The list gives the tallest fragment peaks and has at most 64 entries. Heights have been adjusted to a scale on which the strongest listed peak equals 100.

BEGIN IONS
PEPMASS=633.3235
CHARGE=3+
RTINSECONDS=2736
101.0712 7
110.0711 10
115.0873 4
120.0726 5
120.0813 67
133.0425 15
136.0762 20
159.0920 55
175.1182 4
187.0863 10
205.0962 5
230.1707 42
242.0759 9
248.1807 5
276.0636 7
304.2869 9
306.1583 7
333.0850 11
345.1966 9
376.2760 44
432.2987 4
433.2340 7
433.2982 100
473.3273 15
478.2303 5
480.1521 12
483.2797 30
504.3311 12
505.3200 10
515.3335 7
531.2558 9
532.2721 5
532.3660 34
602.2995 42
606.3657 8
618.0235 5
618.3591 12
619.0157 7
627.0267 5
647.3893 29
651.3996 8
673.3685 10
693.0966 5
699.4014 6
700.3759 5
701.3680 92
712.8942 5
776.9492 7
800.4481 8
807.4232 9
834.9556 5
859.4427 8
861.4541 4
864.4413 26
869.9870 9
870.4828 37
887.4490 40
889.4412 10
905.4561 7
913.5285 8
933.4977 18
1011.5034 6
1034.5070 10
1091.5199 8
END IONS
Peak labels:
- y1 +K[TMT6plex], 376.28
- y2 +G, 433.30
- y3 +V, 532.37
- y4 +D, 647.39
- y5 +C[Carbamidomethyl], 807.42
- y6 +G, 864.44
- y7 +F, 1011.50
- b1 +[TMT6plex]-D, 345.20
- b3 +GE, 531.26
- b4 +A, 602.30
- b5 +V, 701.37
- b6 +W, 887.45
- b7 +F, 1034.51
- b8 +G, 1091.52
- y3-NH3, 515.33
- a5, 673.37
- internal FG, 205.10
- internal C[Carbamidomethyl]D, 276.06
- internal GC[Carbamidomethyl]D, 333.09
- internal FGC[Carbamidomethyl]D, 480.15
- imm. F, 120.08
- imm. C(cam), 133.04
- imm. W, 159.09
- whole tag, 230.17
Proposed sequence: [TMT6plex]-DGEAVWFGC[Carbamidomethyl]DVGK[TMT6plex]
Estimated confidence: 99%
Modifications: a TMT 6/10/11-plex tag on the N-terminus, carbamidomethylation on C9 and a TMT 6/10/11-plex tag on K13
Elemental formula: C79[13C]8H130N18[15N]2O25S
Monoisotopic mass: 1896.9446 Da
Matched intensity: 65%
Bond coverage: 11 of 12
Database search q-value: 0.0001
From protein: Bleomycin hydrolase (Blmh, P70645)
Taxon: Rattus norvegicus

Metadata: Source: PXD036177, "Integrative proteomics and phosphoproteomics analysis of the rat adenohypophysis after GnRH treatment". This sample is of Rattus norvegicus origin. The sample: material: adenohypophysis; multiplexed conditions: negative control and GnRH (gonadorelin) treated. The enzyme used for digestion was trypsin. Data were collected with HCD fragmentation on Q Exactive HF.